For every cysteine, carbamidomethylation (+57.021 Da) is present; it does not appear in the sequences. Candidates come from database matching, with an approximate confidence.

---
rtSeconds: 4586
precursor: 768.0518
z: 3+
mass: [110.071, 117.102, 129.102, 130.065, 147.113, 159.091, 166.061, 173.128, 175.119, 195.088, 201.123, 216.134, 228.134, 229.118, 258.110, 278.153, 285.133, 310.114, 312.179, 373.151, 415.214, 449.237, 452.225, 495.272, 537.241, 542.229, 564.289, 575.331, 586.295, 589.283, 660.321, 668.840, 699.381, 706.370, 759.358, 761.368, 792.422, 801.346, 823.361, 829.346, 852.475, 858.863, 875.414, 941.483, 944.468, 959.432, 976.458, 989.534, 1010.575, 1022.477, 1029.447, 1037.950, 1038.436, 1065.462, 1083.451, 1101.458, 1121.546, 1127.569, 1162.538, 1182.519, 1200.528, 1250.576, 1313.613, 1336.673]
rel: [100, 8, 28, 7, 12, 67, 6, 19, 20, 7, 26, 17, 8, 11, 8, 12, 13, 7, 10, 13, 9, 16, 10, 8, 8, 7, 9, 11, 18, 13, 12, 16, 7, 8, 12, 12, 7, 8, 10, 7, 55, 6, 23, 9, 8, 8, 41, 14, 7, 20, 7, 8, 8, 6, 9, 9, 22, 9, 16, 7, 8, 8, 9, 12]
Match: VQGHDYEAGGSVIHPLNLHMK
P(correct): 99%
Could also be: none in contention
PTMs: none
Elemental formula: C101H156N30O30S
Error: +0.5 ppm
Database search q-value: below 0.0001
Source protein: Prenylcysteine oxidase 1 (Pcyox1, Q9CQF9)
Location: 80-100
Protein's organism: Mus musculus
Observed mass: 2301.134 Da
Peak identities: 110.071 is H immonium; 129.102 is y1-H2O; 147.113 is y1; 228.134 is b2; 258.110 is int(EAG); 278.153 is y2; 310.114 is int(GHD); 415.214 is y3; 495.272 is y8(2+); 537.241 is b5; 542.229 is b11-H2O(2+); 575.331 is int(PLNLH); 706.370 is int(PLNLHM); 829.346 is b7; 852.475 is y7; 944.468 is b18(2+); 989.534 is y8; 1083.451 is b11-H2O; 1101.458 is b11; 1182.519 is b12-H2O; 1200.528 is b12; 1313.613 is b13
Likely also present: ADWWTNTAHYNR (2+), giving 175.119 is y1; 373.151 is b3; 452.225 is y3; 589.283 is y4; 660.321 is y5; 761.368 is y6; 875.414 is y7; 976.458 is y8; 1162.538 is y9

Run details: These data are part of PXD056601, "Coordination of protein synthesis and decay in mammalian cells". organism=Mus musculus. The proteins had been digested by trypsin. Mass spectrometer Orbitrap Exploris 480, fragmentation HCD.